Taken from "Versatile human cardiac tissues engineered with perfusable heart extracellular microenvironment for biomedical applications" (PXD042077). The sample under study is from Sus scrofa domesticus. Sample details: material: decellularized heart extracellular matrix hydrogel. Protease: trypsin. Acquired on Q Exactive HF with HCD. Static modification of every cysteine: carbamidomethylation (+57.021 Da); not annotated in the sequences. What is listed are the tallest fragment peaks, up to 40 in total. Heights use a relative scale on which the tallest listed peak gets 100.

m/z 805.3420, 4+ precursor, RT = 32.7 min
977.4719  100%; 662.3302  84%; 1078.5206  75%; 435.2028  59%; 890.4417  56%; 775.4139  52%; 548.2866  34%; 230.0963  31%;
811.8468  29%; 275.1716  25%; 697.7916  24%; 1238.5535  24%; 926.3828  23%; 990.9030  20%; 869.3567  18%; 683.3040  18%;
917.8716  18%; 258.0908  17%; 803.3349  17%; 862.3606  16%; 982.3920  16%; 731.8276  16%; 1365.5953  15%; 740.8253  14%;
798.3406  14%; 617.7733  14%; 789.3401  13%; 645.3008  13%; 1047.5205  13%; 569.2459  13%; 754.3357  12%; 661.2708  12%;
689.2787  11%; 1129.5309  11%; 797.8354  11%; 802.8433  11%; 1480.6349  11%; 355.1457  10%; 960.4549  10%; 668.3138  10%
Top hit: CPPGFTQHHTACIDN[Deamidated]NECTSDINLCGAK (confidence 85%); or CPPGFTQHHTACIDNN[Deamidated]ECTSDINLCGAK (confidence 10%)
The site of the modification is ambiguous.
Modified residues: deamidation on N15 | Calculated monoisotopic mass: 3217.3322 Da | Error: +2.1 ppm | Share of listed intensity explained: 82% | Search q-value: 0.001 | Residues the ladder does not order: C1-P2, G4-A11, G26-K28
Ion assignments (best match): y3 = 275.1716 | y4 = 435.2028 | y5 = 548.2866 | y6 = 662.3302 | y7 = 775.4139 | y8 = 890.4417 | y9 = 977.4719 | y10 = 1078.5206 | y11 = 1238.5535 | b2 = 258.0908 | b3 = 355.1457 | b11 2+ = 617.7733 | b12 2+ = 697.7916 | b13 2+ = 754.3357 | b14 2+ = 811.8468 | b15 2+ = 869.3567 | b16 2+ = 926.3828 | b17 2+ = 990.9030 | y6-NH3 = 645.3008 | y9-NH3 = 960.4549 | b12-NH3 2+ = 689.2787 | b14-H2O 2+ = 802.8433 | b14-NH3 2+ = 803.3349 | b16-NH3 2+ = 917.8716 | b17-NH3 2+ = 982.3920 | a2 = 230.0963 | internal-PGFTQH = 668.3138